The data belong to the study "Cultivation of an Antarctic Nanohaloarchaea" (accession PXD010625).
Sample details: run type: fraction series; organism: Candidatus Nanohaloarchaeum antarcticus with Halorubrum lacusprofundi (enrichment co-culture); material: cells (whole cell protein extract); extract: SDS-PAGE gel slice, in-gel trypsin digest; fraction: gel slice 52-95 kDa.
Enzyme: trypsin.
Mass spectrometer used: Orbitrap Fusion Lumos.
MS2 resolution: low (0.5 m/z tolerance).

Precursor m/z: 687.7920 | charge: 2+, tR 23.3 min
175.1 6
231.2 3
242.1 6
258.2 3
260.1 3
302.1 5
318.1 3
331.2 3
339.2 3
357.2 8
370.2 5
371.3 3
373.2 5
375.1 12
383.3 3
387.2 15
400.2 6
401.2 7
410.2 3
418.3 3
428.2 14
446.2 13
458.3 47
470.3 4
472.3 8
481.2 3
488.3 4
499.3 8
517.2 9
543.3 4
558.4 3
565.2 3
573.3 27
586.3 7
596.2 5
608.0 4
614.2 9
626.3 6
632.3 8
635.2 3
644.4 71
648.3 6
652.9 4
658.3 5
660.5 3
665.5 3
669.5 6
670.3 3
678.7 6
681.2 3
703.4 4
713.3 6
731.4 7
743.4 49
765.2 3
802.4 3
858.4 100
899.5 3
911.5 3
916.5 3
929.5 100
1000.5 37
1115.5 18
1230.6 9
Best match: GSDDAADVADAPDR
Chance of being right: 99%
Runners-up: n/a
Formula: C53H83N17O26
Error: -0.1 ppm
Explained intensity: 81%
Neutral mass: 1373.569 Da
Residues whose order the peaks leave open: G1-S2, P12-D13
Identified fragments: y1+ at 175.1, b3-H2O+ at 242.1, b3+ at 260.1, b4-H2O+ at 357.2, y3-NH3+ at 370.2, b4+ at 375.1, y3+ at 387.2, a5+ at 418.3, b5-H2O+ at 428.2, b5+ at 446.2, y4+ at 458.3, b6-H2O+ at 499.3, b6+ at 517.2, y11++ at 558.4, y5+ at 573.3, b7-H2O+ at 614.2, y6-H2O+ at 626.3, b7+ at 632.3, y6+ at 644.4, b8-H2O+ at 713.3, b8+ at 731.4, y7+ at 743.4, b9+ at 802.4, y8+ at 858.4, y9-H2O+ at 911.5, y9+ at 929.5, y10+ at 1000.5, y11+ at 1115.5, y12+ at 1230.6